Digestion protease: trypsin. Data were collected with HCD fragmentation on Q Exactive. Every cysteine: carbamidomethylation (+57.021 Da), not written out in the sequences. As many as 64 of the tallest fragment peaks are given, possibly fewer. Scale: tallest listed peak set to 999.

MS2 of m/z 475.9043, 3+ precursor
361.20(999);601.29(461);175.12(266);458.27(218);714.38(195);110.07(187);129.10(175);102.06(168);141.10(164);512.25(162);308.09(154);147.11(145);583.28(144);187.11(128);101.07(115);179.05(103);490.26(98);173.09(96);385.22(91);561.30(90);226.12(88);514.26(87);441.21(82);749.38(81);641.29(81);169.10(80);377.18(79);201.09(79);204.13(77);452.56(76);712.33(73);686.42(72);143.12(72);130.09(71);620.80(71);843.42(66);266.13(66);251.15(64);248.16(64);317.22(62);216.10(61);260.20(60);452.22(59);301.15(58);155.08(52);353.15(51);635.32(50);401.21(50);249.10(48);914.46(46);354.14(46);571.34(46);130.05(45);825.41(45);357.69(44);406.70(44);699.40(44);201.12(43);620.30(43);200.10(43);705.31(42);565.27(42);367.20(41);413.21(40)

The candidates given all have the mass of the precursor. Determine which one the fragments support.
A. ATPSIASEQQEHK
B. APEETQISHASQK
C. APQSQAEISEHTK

Answer: C
Number of matched b and y ions: 3 for A, 2 for B and 16 for C.

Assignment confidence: 99%
Identified fragments: 101.07 = Imm-Q, 102.06 = Imm-E, 110.07 = Imm-H, 129.10 = y1-H2O, 130.09 = y1-NH3, 141.10 = a2, 147.11 = y1, 169.10 = b2, 248.16 = y2, 301.15 = y5++, 354.14 = internal SEH, 357.69 = y6++, 367.20 = y3-H2O, 385.22 = y3, 413.21 = y7-H2O++, 441.21 = internal PQSQ, 452.22 = y12+++, 452.56 = y12+++ 13C, 512.25 = b5, 514.26 = y4, 565.27 = y10++, 583.28 = b6, 601.29 = y5, 620.30 = y11-H2O++, 620.80 = y11-NH3++, 641.29 = internal PQSQAE, 712.33 = b7, 714.38 = y6, 825.41 = b8, 843.42 = y7, 914.46 = y8